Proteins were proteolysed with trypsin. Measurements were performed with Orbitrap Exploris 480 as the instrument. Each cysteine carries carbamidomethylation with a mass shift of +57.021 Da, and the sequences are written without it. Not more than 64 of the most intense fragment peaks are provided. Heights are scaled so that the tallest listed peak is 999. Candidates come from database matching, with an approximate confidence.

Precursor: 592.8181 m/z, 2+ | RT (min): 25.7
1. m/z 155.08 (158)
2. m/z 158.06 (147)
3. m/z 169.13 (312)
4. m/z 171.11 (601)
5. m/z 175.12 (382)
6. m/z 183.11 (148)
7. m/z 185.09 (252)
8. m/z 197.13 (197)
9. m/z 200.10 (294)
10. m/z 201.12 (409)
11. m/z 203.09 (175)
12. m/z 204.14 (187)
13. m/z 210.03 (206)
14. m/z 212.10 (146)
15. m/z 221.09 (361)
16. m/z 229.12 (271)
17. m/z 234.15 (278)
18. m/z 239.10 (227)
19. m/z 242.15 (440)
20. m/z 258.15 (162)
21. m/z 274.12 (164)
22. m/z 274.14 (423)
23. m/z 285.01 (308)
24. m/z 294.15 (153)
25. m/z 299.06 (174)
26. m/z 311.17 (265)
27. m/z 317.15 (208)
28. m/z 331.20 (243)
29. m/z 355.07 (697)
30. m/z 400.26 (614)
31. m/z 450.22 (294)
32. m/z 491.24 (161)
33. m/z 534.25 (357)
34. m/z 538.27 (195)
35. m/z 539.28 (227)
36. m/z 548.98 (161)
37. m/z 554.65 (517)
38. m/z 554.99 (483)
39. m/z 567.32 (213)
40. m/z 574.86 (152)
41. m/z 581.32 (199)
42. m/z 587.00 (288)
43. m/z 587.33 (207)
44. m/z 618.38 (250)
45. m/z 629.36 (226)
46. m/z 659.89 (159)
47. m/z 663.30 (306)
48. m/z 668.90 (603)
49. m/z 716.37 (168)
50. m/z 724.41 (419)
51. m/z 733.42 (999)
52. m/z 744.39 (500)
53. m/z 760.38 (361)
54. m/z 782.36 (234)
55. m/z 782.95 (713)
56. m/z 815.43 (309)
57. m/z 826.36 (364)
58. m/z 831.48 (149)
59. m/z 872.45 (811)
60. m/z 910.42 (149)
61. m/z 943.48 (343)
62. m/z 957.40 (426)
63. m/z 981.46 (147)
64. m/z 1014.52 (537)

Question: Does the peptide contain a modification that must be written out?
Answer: Negative.

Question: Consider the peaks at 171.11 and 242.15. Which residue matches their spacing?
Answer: The gap equals 71.04 and corresponds to alanine (A), which has a residue mass of 71.04.

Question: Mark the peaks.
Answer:
- 400.26: y4
- 629.36: y7
- 744.39: y8
- 815.43: y9
- 872.45: y10
- 943.48: y11
- 1014.52: y12
- 171.11: b2
- 242.15: b3
- 200.10: int AAG

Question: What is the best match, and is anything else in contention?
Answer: {"AVAAGADGTAPGVK": "very high"}